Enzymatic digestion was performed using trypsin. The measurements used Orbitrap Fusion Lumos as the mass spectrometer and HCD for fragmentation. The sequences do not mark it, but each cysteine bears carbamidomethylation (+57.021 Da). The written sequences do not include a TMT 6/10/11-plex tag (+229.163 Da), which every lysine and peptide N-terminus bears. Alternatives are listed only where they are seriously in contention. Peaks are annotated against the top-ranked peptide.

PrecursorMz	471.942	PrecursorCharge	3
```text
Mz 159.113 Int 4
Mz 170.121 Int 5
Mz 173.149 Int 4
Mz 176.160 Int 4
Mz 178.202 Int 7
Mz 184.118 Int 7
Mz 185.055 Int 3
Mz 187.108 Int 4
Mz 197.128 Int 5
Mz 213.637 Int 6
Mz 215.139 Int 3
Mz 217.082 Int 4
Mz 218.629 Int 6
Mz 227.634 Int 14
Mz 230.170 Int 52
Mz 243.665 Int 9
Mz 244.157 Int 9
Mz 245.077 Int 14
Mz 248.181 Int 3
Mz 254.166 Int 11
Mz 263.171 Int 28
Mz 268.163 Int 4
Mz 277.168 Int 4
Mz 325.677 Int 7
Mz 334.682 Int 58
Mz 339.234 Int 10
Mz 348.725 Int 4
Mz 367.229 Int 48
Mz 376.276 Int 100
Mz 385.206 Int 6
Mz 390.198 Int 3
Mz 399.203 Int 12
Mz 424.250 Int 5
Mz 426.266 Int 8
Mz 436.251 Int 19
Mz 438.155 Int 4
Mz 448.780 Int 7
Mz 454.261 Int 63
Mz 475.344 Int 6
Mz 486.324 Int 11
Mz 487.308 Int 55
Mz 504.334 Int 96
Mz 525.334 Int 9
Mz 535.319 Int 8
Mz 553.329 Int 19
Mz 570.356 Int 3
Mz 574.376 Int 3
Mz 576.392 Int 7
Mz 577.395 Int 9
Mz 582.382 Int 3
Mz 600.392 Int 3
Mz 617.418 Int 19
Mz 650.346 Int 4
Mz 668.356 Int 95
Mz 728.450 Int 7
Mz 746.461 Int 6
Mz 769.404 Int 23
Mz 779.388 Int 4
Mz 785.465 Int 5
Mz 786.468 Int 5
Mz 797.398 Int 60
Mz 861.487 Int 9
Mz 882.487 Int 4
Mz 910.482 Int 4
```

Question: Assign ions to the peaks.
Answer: 159.113 = int(SV-CO) | 184.118 = b1²⁺ | 187.108 = int(SV) | 217.082 = int(DE-CO) | 218.629 = b2-H2O²⁺ | 227.634 = b2²⁺ | 230.170 = intact tag | 244.157 = y2-NH3²⁺ | 245.077 = int(DE) | 268.163 = b3-H2O²⁺ | 277.168 = b3²⁺ | 325.677 = b4-H2O²⁺ | 334.682 = b4²⁺ | 339.234 = a1 | 367.229 = b1 | 376.276 = y1 | 390.198 = b5-H2O²⁺ | 399.203 = b5²⁺ | 426.266 = a2 | 436.251 = b2-H2O | 454.261 = b2 | 486.324 = y2-H2O | 487.308 = y2-NH3 | 504.334 = y2 | 525.334 = a3 | 535.319 = b3-H2O | 553.329 = b3 | 600.392 = y3-NH3 | 617.418 = y3 | 650.346 = b4-H2O | 668.356 = b4 | 728.450 = y4-H2O | 746.461 = y4 | 769.404 = a5 | 779.388 = b5-H2O | 797.398 = b5 | 861.487 = y5 | 882.487 = a6 | 910.482 = b6

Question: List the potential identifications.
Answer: HSVDELQK
Match probability: 99%
Other contenders: n/a

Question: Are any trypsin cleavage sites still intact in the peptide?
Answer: None were missed.

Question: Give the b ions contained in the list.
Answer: b1, b2, b3, b4, b5 and b6.